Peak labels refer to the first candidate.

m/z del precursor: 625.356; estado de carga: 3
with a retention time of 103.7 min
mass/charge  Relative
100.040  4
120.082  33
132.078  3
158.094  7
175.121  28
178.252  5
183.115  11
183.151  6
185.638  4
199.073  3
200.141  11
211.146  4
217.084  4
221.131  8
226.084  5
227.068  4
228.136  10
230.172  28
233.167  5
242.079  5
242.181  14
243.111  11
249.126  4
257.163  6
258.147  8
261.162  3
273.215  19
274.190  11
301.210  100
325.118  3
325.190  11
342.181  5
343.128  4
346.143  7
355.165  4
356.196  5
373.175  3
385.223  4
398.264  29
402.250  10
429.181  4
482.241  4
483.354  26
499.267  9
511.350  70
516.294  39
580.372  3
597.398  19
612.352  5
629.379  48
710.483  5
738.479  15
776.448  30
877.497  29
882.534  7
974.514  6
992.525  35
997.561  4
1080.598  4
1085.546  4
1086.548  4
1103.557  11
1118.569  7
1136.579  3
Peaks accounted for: -
Assignment: no reliable match
Neutral mass: 1873.046 Da

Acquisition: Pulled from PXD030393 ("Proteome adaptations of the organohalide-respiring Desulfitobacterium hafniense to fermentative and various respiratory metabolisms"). The sample was taken from Desulfitobacterium hafniense DCB-2. Sample conditions: strain: DCB-2; material: cells; extract: OFF-Gel peptide fraction; fraction: 07. Protein cleavage by trypsin. Instrument: Orbitrap Fusion Lumos, HCD.